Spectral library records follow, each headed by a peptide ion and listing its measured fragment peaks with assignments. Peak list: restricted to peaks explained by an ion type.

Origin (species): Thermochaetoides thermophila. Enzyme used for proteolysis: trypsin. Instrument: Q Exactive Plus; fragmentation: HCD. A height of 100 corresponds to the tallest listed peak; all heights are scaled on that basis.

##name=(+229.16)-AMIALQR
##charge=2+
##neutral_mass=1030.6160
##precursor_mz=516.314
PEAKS
112.087	8 imm. R-NH3
158.092	8 y1-NH3+
175.118	57 y1+
230.170	40 intact tag
273.212	8 a1+
286.150	14 y2-NH3+
301.206	17 b1+
432.246	25 b2+
487.297	8 y4+
545.331	39 b3+
600.381	12 y5+
616.368	100 b4+
701.460	6 a5+
729.452	49 b5+
731.422	22 y6+
857.513	18 b6+
Estimated confidence: confident, 99%

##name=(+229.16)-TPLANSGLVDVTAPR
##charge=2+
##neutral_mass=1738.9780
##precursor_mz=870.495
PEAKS
175.119	10 y1+
230.170	59 intact tag
255.144	18 y2-NH3+
272.171	12 y2+
303.222	31 a1+
326.182	6 y3-NH3+
331.217	72 b1+
444.257	7 y4+
513.359	6 a3+
541.353	13 b3+
543.323	64 y5+
612.393	12 b4+
658.349	10 y6+
705.390	8 y14++
726.434	10 b5+
757.423	6 y7+
861.490	25 prec-H2O++
927.524	10 y9+
983.574	15 b8+
1014.560	13 y10+
1082.639	6 b9+
1128.601	22 y11+
1197.665	35 b10+
1199.635	29 y12+
1296.726	6 b11+
1312.721	9 y13+
1409.771	100 y14+
Estimated confidence: confident, 99%

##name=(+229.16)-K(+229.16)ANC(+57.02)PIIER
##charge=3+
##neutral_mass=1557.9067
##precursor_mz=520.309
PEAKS
158.093	8 y1-NH3+
175.119	80 y1+
230.170	26 intact tag
287.135	9 y2-NH3+
294.217	13 b1++
329.737	7 b2++
386.758	21 b3++
466.773	68 b4++
514.636	36 prec-NH3+++
563.330	8 b6-NH3++
571.842	100 b6++
627.383	44 y5+
628.385	51 b7++
692.905	46 b8++
787.414	12 y6+
901.455	10 y7+
972.496	15 y8+
Estimated confidence: confident, 99%